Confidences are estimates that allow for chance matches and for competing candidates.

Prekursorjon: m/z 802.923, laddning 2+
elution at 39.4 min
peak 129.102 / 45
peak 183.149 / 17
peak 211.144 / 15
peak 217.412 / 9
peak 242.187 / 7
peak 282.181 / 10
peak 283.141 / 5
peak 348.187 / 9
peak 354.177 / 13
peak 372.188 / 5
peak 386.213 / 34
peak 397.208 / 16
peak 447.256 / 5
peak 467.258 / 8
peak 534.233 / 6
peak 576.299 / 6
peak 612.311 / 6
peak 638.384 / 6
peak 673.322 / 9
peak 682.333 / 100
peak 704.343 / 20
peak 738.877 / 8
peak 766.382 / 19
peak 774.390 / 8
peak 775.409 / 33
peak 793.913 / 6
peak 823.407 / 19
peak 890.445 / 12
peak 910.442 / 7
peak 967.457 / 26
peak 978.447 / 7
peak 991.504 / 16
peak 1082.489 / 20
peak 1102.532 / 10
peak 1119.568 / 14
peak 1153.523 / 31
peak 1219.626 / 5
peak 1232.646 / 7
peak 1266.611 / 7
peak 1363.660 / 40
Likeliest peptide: KLPLADGSGPGPEPGGR
How sure: near certain, 99%
Next best: none
Modifications: none
Molecular formula: C69H113N21O23
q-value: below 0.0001
Measured neutral mass: 1603.831 Da
Order not shown by the fragments: P10-G11, P12-E13, P14-R17
What each peak is:
* 682.333 = y15^2
* 1363.660 = y15
* 386.213 = y4
* 1153.523 = y13
* 967.457 = y11
* 1082.489 = y12
* 766.382 = y8
* 823.407 = y9
* 183.149 = internal LP-CO
* 397.208 = internal PLAD
* 211.144 = internal LP
* 282.181 = internal PLA
* 673.322 = y15-H2O^2
* 738.877 = y16^2
* 910.442 = y10
* 1266.611 = y14
* 242.187 = b2
* 612.311 = y6
* 638.384 = b6
* 793.913 = precursor-H2O^2
* 1219.626 = b13

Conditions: The origin of the sample is Mus musculus. Conditions of this sample: strain: NRAS-mutated mouse melanoma cells; material: cultured melanoma cells; medium: HAM F-12 with 10% fetal bovine serum; extract: anti-ARAF immunoprecipitation, on-bead tryptic digest. The proteins had been digested by trypsin. MS2 spectra: HCD, acquired on Q Exactive HF-X.